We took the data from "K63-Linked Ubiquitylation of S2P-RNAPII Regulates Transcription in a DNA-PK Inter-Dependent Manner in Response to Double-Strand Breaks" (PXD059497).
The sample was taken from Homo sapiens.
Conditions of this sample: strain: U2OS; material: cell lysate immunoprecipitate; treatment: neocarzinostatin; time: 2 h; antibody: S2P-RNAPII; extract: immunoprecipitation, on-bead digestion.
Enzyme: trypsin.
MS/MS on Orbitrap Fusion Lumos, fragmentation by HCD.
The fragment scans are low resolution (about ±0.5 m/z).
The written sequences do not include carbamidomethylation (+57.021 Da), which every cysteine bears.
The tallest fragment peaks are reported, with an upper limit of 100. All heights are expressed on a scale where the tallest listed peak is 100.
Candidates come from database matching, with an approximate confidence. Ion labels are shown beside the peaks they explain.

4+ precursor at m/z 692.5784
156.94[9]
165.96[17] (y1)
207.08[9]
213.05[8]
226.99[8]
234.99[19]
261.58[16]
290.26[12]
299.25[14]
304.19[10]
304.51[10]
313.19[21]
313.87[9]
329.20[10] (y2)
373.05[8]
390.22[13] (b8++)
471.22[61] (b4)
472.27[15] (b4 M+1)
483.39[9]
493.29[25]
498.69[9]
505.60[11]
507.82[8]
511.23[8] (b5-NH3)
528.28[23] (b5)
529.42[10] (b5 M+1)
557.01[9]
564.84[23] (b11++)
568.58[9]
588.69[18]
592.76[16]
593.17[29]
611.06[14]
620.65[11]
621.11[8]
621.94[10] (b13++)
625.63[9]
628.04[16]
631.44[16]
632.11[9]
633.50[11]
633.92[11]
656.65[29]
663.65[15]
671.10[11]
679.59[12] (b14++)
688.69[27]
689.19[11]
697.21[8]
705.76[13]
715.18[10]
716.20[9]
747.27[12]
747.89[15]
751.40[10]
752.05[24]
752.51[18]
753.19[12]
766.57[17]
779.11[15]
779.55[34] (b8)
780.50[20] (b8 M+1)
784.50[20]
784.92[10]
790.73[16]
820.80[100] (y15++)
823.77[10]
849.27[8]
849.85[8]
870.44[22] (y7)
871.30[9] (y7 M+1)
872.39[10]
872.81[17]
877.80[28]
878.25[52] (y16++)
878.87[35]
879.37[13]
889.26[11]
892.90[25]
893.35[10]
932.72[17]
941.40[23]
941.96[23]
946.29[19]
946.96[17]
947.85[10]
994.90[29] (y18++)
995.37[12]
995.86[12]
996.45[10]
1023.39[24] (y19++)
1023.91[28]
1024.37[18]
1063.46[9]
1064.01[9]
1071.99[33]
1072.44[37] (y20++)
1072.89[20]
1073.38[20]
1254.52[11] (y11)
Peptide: RKADGPPGPHDGGDRPSAEARQDAYF
Conf.: very strong, 99%
Other candidates: n/a
Modified residues: none
Molecular formula: C117H175N39O40
Monoisotopic mass: 2766.2859 Da
Precursor error: -0.5 ppm
Share of listed intensity explained: 32%
Source protein: TBC1 domain family member 10B (TBC1D10B, Q4KMP7)
Species: Homo sapiens